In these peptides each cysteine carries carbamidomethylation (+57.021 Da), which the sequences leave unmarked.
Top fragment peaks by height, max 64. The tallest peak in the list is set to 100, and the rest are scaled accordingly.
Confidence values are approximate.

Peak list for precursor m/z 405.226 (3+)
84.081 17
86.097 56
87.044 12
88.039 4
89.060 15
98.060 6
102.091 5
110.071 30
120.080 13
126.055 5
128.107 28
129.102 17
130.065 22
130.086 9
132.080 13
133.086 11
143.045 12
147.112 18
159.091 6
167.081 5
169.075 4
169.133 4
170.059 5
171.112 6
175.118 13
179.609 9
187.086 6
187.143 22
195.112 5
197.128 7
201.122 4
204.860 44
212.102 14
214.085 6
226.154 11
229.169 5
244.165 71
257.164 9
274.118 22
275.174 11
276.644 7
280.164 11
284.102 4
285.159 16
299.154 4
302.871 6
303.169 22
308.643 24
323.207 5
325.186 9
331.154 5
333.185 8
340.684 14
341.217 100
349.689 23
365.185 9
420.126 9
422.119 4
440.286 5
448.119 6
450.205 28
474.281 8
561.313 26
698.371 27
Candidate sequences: {"[Acetyl]-LFM[Oxidation]PNLVPPK": 0.85}
Elemental formula: C58H92N12O14S
Calculated monoisotopic mass: 1212.6577 Da
Cleavages seen: 6 of 9
Protein: Troponin T, cardiac muscle (Tnnt2, P50752)
Location: 82-91
Residues the ladder does not order: L1-F2, P4-L6
Marked peaks: 84.081 [immonium K-NH3], 86.097 [immonium L/I], 120.080 [immonium F], 128.107 [a1], 129.102 [y1-H2O], 130.086 [y1-NH3], 147.112 [y1], 171.112 [y3 2+], 226.154 [y2-H2O], 244.165 [y2], 275.174 [a2], 285.159 [b2-H2O], 303.169 [b2], 323.207 [y3-H2O], 325.186 [internal PNL], 341.217 [y3], 440.286 [y4], 450.205 [b3]

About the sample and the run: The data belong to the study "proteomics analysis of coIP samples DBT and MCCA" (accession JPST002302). Origin (species): Mus musculus. Experimental condition: genotype: wild type; treatment: anti-MCCA antibody pull-down. The proteins were cleaved with trypsin. Instrument: Q Exactive (fragmentation by HCD).